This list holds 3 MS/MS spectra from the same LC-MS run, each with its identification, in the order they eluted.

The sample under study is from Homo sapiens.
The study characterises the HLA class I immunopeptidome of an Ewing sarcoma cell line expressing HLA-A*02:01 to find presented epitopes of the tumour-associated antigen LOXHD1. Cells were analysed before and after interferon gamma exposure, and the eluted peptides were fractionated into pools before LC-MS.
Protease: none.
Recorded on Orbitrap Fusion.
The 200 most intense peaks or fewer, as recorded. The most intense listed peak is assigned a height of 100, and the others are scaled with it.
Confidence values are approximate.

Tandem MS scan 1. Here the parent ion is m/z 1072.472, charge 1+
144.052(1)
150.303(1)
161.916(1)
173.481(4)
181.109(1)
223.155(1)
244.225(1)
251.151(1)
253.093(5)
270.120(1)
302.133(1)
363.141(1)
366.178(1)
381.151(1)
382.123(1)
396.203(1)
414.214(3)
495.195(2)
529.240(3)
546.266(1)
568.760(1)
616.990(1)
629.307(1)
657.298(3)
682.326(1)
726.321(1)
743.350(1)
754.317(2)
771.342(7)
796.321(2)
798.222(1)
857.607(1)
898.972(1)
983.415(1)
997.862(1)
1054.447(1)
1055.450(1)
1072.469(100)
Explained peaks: 302.133 (y3), 796.321 (y7), 414.214 (b3), 529.240 (b4), 657.298 (b5), 771.342 (b6), 983.415 (b8), 754.317 (b6-NH3), 629.307 (a5), 743.350 (a6), 1072.469 (precursor), 223.155 (internal LH-CO), 251.151 (internal LH), 253.093 (internal HD), 366.178 (internal LHD), 381.151 (internal HDQ), 495.195 (internal HDQN)
Possible sequences:
* YLHDQNPDA (0.99)
Formula: C46H65N13O17; Source protein: Coatomer subunit epsilon (COPE, O14579); Order not fixed by the main ion series: Y1-L2, P7-D8

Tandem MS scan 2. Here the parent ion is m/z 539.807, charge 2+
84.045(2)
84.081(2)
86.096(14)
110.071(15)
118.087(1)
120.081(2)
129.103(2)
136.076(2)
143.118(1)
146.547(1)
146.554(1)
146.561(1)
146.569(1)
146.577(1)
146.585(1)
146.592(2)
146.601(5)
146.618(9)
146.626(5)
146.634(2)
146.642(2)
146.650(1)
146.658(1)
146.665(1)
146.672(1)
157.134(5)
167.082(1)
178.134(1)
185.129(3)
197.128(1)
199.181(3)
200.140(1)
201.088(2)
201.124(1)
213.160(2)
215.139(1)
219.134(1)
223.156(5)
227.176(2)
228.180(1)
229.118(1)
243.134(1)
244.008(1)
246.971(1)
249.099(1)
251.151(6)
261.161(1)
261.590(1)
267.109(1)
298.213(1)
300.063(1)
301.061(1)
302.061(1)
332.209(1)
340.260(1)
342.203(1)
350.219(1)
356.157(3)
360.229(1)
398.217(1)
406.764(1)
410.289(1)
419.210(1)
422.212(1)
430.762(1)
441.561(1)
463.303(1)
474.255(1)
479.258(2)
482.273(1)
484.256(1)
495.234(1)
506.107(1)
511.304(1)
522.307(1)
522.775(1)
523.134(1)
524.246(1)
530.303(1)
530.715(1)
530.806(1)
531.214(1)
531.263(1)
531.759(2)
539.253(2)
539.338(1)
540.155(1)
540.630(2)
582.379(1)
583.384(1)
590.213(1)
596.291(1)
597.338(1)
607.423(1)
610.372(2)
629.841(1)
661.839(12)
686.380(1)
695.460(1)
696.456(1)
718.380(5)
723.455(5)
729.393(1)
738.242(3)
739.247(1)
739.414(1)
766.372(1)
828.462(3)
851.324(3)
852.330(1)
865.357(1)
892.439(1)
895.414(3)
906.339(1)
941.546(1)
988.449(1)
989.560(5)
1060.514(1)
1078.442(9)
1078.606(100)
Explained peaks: 356.157 (y3), 729.393 (y6), 828.462 (y7), 941.546 (y8), 251.151 (b2), 350.219 (b3), 463.303 (b4), 610.372 (b5), 723.455 (b6), 430.762 (b7²⁺), 989.560 (b8), 201.088 (y2-H2O), 332.209 (b3-H2O), 223.156 (a2), 582.379 (a5), 695.460 (a6), 530.806 (precursor-H2O²⁺), 1078.606 (precursor), 360.229 (internal VLF), 398.217 (internal FLH), 511.304 (internal LFLH), 84.045 (E-H2O immonium), 86.096 (L/I immonium), 110.071 (H immonium), 120.081 (F immonium), 583.384 (a5 13C)
Possible sequences:
* HLVLFLHEA (0.99)
Formula: C52H79N13O12; Source protein: UDP-galactose translocator (SLC35A2, P78381); Order not fixed by the main ion series: none

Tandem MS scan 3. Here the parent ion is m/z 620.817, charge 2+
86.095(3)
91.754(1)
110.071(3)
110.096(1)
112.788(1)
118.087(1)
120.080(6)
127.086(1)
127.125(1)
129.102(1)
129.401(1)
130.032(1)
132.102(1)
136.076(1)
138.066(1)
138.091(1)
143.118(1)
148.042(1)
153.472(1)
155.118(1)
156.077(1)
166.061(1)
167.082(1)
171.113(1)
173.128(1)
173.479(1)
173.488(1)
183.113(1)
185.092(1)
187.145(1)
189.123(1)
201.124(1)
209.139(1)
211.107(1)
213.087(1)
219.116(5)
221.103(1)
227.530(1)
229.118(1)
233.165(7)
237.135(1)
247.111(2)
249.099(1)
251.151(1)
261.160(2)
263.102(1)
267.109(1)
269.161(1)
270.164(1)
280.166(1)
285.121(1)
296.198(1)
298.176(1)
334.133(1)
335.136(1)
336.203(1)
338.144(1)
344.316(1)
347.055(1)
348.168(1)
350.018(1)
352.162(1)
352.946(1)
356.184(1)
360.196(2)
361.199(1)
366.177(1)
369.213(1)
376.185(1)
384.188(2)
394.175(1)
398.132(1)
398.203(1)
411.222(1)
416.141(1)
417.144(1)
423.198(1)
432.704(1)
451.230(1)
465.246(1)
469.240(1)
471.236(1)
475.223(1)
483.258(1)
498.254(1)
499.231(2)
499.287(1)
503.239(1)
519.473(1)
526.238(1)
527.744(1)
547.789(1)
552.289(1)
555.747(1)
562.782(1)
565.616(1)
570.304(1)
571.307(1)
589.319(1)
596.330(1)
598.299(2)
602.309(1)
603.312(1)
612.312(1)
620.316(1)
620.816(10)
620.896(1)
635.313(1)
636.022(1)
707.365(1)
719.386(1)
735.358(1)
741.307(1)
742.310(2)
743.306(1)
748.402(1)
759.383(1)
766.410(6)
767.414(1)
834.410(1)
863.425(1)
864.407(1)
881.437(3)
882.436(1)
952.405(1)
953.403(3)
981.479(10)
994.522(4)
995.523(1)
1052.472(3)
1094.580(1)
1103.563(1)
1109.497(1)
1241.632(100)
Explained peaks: 132.102 (y1), 269.161 (y2), 398.203 (y3), 469.240 (y4), 766.410 (y7), 881.437 (y8), 994.522 (y9), 247.111 (b2), 360.196 (b3), 475.223 (b4), 251.151 (y2-H2O), 451.230 (y4-H2O), 748.402 (y7-H2O), 863.425 (y8-H2O), 183.113 (b2-CH4SO), 296.198 (b3-CH4SO), 411.222 (b4-CH4SO), 219.116 (a2), 620.816 (precursor²⁺), 86.095 (L/I immonium), 110.071 (H immonium), 270.164 (y2 13C), 361.199 (b3 13C), 767.414 (y7 13C), 882.436 (y8 13C), 995.523 (y9 13C)
Possible sequences:
* M[+15.9949]VLDPSLAEHL (0.90)
Formula: C54H89N13O18S; Source protein: Ubiquitin carboxyl-terminal hydrolase 5 (USP5, P45974); Order not fixed by the main ion series: M1-V2, P5-L7
Further peaks fit a co-eluting peptide: HMM[+15.9949]PDLPNVGL (2+), giving 189.123 (y2), 416.141 (b3), 499.287 (y5), 741.307 (b6), 952.405 (b8)